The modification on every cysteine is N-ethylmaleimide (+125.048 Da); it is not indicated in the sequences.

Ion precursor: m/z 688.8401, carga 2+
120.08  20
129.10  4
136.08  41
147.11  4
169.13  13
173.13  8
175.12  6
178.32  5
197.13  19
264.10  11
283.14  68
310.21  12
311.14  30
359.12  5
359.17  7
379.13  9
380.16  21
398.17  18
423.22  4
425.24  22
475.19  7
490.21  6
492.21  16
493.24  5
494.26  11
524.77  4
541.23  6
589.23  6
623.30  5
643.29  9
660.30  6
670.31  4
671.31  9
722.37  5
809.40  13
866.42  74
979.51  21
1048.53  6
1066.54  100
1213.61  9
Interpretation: YFSIGSVEAFEK (prob. 0.99)
Modifications: none | Mass error: -0.2 ppm | Share of listed intensity explained: 71% | Backbone bonds with an ion: 10 of 11 | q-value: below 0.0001 | Neutral mass: 1375.666 Da | Peptide ends: one end was not made by the enzyme | Residues the ladder does not order: F10-E11
Peak identities: imm. F 120.08, y(1)-H2O 129.10, imm. Y 136.08, y(1) 147.11, a(2) 283.14, b(2) 311.14, b(3)-H2O 380.16, b(3) 398.17, y(3) 423.22, b(4)-H2O 493.24, y(4) 494.26, y(10)-H2O++ 524.77, y(5) 623.30, y(6) 722.37, y(7) 809.40, y(8) 866.42, y(9) 979.51, y(10)-H2O 1048.53, y(10) 1066.54, y(11) 1213.61

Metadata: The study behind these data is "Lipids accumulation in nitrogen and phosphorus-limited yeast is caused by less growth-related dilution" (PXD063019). Organisms in this study: Yarrowia lipolytica and Rhodotorula toruloides. Sample conditions: strain: IFO0880; material: cells; method: label-free data-dependent acquisition, Orbitrap Fusion Lumos. The protease here was trypsin. Ion dissociation was performed by HCD.